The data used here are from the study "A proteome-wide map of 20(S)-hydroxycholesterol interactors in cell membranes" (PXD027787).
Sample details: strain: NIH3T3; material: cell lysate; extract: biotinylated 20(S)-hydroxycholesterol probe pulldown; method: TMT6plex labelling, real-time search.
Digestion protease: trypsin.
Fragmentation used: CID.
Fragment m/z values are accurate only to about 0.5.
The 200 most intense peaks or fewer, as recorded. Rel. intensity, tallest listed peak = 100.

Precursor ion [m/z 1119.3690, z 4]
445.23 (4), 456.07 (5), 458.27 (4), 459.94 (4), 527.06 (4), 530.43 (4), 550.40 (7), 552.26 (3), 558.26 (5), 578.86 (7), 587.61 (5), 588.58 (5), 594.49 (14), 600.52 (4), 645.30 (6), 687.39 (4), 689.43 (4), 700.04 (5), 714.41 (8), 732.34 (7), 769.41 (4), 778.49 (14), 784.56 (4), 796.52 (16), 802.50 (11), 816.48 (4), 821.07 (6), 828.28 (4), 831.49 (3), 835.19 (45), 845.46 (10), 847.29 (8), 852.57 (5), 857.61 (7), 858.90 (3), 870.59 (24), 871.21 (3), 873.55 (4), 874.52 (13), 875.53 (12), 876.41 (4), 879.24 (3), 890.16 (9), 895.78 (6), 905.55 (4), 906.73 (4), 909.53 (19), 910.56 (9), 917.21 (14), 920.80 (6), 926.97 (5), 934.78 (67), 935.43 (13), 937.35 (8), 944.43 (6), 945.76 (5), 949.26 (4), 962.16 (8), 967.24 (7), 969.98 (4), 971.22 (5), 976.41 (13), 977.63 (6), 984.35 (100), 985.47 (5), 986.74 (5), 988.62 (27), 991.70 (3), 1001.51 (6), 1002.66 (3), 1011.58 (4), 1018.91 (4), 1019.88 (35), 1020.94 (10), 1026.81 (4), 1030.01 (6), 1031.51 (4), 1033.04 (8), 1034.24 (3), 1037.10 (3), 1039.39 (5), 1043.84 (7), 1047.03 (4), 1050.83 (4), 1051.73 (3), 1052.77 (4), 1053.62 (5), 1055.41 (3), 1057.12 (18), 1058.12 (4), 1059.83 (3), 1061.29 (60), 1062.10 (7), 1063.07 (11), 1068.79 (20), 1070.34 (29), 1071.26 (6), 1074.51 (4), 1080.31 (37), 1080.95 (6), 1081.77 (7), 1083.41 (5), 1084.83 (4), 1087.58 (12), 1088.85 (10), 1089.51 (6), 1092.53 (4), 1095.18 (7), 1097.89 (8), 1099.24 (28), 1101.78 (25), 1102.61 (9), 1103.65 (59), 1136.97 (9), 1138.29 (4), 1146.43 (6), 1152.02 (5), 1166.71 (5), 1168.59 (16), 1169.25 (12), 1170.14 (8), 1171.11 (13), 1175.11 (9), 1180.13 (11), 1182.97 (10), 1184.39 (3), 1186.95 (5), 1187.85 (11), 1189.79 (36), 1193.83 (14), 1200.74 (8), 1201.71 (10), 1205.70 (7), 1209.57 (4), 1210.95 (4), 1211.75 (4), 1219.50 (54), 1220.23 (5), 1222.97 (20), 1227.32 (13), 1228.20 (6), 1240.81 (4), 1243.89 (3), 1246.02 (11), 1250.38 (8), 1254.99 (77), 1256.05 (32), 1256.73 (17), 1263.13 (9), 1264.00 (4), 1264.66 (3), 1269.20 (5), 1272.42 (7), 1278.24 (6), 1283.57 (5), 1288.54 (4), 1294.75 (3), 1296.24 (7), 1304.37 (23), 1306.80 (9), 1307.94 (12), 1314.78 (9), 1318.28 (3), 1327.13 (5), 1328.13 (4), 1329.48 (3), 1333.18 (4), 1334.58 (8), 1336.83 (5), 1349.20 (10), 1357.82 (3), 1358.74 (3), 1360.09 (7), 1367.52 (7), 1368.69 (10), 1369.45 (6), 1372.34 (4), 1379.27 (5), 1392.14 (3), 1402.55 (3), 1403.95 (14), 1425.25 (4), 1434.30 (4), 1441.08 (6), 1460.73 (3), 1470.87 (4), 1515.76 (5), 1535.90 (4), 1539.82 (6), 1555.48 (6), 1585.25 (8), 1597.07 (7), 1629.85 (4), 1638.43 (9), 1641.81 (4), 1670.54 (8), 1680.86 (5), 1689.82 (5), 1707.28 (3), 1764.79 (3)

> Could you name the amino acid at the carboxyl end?
Lysine (K)

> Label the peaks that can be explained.
594.49 -> y3 +AM(+15.99)K(+229.16); 796.52 -> y5 +SD; 909.53 -> y6 +I; 1193.83 -> y9 +GNI; 1306.80 -> y10 +I; 890.16 -> y12^2 +K(+229.16)D; 1068.79 -> y16^2; 1168.59 -> y18^2 +IS; 1219.50 -> y19^2 +T; 1254.99 -> y20^2 +A; 1304.37 -> y21^2 +V; 1368.69 -> y22^2 +Q; 1403.95 -> y23^2 +A; 445.23 -> b2 +(+229.16)-QS; 802.50 -> b3 +K(+229.16); 1200.74 -> b7; 835.19 -> b11^2; 870.59 -> b12^2 +A; 934.78 -> b13^2 +Q; 984.35 -> b14^2 +V; 1019.88 -> b15^2 +A; 1070.34 -> b16^2 +T; 1263.13 -> b20^2; 1349.20 -> b22^2 +GD; 1585.25 -> b24^2 +K(+229.16)D; 1057.12 -> b24^3; 1189.79 -> b28^3; 1227.32 -> b29^3 +I; 778.49 -> y5-H2O or b10^2; 910.56 -> y6 M+1

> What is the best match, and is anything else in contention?
* (+229.16)-QSK(+229.16)PVTTPEEIAQVATISANGDK(+229.16)DIGNIISDAM(+15.99)K(+229.16) (confidence 0.99)

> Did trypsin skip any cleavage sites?
Yes: after K23 (1 in all).

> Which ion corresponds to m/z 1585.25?
Identity of m/z 1585.25: b24^2 - the first 24 residues (QSKPVTTPEEIAQVATISANGDKD), charge 2+.

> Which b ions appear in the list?
b2, b3, b7, b11, b12, b13, b14, b15, b16, b20, b22, b24, b28 and b29.